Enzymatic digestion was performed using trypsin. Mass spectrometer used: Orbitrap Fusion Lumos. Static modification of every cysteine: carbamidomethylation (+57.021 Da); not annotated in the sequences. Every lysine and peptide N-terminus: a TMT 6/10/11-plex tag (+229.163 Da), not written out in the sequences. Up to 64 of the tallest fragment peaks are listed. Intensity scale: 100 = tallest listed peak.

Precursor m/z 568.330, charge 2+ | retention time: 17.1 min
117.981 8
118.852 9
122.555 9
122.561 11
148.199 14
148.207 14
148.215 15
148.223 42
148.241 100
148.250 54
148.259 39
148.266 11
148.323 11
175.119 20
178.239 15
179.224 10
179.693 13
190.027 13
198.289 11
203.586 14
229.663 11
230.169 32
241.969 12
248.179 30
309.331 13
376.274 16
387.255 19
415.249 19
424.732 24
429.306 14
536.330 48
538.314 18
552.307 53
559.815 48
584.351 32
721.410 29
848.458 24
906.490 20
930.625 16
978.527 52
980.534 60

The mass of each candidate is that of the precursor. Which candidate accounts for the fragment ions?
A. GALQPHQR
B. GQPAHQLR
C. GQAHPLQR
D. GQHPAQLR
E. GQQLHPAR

Candidate D, GQHPAQLR. How many b and y ions match? 1 for A, 5 for B, 3 for C, 7 for D and 3 for E.

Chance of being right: 0.90
Fragment assignments: 175.119 y1, 230.169 cleaved tag, 387.255 a2, 415.249 b2, 424.732 b6^2+, 552.307 b3, 559.815 p-NH3^2+, 584.351 y5, 721.410 y6, 848.458 b6